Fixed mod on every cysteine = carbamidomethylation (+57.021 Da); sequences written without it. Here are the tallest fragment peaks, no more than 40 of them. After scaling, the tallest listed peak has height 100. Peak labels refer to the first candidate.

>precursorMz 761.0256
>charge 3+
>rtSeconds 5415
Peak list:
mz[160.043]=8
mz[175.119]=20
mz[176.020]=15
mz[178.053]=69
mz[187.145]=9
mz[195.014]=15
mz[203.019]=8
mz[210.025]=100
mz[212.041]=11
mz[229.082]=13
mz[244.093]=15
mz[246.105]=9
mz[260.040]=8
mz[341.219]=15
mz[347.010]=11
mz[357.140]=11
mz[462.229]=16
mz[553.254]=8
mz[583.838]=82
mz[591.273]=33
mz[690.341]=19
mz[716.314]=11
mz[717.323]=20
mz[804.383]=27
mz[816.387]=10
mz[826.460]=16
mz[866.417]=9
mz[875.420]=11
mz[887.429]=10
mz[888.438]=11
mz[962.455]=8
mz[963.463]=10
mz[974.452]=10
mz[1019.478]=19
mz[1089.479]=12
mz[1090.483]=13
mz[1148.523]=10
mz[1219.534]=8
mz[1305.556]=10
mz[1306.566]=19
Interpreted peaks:
175.119: y1
229.082: b2
357.140: b3
462.229: y4
591.273: y5
690.341: y6
804.383: y7
875.420: y8
887.429: b7-H2O
888.438: b7-H2O iso1
962.455: y9
963.463: y9 iso1
1019.478: y10
1148.523: y11
Candidate: [Acetyl]-ADQYEKKVEEGSANVEATDR [firm]
Modifications: acetylation on the N-terminus
Share of listed intensity explained: 30%
Bond coverage: 11 of 19
Neutral mass: 2280.055 Da

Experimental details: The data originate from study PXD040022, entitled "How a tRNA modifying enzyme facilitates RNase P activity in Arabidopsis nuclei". The sample was taken from Nicotiana benthamiana. Conditions of this sample: material: leaves; extract: immunoprecipitation. Peptides were generated by digestion with trypsin. The mass spectrometer was Q Exactive.